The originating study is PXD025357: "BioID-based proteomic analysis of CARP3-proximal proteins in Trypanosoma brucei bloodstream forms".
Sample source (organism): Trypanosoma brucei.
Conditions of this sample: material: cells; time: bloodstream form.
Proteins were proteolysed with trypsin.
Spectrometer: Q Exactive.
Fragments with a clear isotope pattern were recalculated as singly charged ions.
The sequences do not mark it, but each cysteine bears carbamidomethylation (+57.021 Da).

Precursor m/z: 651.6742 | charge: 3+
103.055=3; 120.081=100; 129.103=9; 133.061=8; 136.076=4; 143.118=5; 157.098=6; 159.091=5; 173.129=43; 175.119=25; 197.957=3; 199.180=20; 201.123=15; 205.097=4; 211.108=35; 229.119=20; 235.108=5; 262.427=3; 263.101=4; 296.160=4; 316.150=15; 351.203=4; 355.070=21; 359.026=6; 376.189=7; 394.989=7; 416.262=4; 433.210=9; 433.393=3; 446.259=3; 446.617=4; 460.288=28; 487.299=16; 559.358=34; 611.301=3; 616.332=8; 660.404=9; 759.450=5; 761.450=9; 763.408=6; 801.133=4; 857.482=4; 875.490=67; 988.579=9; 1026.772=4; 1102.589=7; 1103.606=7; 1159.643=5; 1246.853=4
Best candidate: [Acetyl]-SVFGVDFGNLNTTVAITR, probability 0.99
Monoisotopic mass: 1952.0003 Da; Precursor error: +0.2 ppm; Explained intensity: 64%; Cleavages seen: 11 of 17; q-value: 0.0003; Protein: Heat shock protein, putative (Tb10.389.0880, Q388X2); Measured neutral mass: 1952.001 Da
Peak identities: 120.081 is imm F; 129.103 is internal-GV-CO; 157.098 is internal-GV; 175.119 is y1+; 201.123 is a2+; 205.097 is internal-FG; 211.108 is b2-H2O+; 229.119 is b2+; 235.108 is internal-DF-CO; 263.101 is internal-DF; 376.189 is b3+; 433.210 is b4+; 460.288 is y4+; 559.358 is y5+; 660.404 is y6+; 761.450 is y7+; 857.482 is y8-H2O+; 875.490 is y8+; 988.579 is y9+; 1159.643 is y11+